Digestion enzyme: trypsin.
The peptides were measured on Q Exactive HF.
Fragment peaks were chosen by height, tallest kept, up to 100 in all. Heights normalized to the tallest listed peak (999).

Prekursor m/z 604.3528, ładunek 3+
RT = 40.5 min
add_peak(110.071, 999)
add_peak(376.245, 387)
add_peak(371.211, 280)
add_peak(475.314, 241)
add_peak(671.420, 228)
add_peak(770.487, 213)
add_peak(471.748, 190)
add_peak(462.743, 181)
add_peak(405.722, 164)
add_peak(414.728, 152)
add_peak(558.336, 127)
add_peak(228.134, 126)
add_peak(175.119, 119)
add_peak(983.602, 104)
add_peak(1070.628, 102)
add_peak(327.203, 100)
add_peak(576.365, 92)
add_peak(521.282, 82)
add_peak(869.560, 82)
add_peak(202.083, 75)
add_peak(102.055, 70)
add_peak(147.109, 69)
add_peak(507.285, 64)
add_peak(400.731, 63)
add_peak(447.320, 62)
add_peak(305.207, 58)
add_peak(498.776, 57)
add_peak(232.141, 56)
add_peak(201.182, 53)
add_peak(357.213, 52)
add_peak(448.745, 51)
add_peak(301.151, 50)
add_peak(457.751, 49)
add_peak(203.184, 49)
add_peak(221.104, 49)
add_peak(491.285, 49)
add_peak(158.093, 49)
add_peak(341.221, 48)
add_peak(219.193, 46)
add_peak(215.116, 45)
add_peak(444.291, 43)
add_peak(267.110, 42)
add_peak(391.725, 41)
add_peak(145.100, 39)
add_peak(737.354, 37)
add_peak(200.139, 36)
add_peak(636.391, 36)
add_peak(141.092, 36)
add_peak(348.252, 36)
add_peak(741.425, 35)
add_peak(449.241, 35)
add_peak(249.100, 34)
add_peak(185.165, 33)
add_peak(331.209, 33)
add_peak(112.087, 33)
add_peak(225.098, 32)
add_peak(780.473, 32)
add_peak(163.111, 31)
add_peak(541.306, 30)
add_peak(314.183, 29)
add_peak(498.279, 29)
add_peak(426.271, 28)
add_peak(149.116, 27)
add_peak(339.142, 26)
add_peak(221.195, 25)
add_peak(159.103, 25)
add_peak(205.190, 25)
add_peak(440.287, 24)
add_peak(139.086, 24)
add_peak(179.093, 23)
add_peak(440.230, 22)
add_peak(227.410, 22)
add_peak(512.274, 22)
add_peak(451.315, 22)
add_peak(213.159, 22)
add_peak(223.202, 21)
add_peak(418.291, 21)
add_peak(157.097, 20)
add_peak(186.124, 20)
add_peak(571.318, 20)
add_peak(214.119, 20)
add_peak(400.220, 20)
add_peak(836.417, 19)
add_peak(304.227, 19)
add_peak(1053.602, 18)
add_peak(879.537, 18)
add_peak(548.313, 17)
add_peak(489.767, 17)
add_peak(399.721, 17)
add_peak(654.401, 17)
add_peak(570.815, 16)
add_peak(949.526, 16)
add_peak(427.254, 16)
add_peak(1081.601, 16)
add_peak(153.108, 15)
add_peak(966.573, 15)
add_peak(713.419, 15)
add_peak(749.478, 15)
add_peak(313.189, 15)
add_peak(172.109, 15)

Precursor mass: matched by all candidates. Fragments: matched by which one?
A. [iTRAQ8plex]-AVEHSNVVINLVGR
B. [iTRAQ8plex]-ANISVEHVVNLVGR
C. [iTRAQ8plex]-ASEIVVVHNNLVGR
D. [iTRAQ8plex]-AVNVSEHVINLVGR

[iTRAQ8plex]-AVEHSNVVINLVGR, option A. Compare the matched b and y ions: 18 for A, 6 for B, 6 for C and 11 for D.

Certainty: 99%
Explained peaks:
mz,ion
102.055,imm. E
110.071,imm. H
112.087,imm. R-NH3
157.097,internal VG
158.093,y1-NH3
175.119,y1
185.165,internal VI-CO
186.124,internal NV-CO
200.139,internal IN-CO
202.083,internal SN
213.159,internal VI
214.119,internal NV
215.116,y2-NH3
225.098,internal HS
228.134,internal IN
232.141,y2
249.100,internal EH-H2O
267.110,internal EH
301.151,internal SNV
314.183,y3-NH3
327.203,internal VIN
331.209,y3
339.142,internal HSN
348.252,a1
371.211,b4++
376.245,b1
400.220,internal SNVV
405.722,b5-H2O++
414.728,b5++
426.271,internal NVVI
440.287,internal VINL
444.291,y4
447.320,a2
462.743,b6-H2O++
471.748,b6++
475.314,b2
512.274,b7-H2O++
521.282,b7++
541.306,y5-NH3
558.336,y5
570.815,b8++
571.318,b8++ isotope
576.365,a3
654.401,y6-NH3
671.420,y6
713.419,a4
741.425,b4
770.487,y7
869.560,y8
966.573,y9-NH3
983.602,y9
1053.602,y10-NH3
1070.628,y10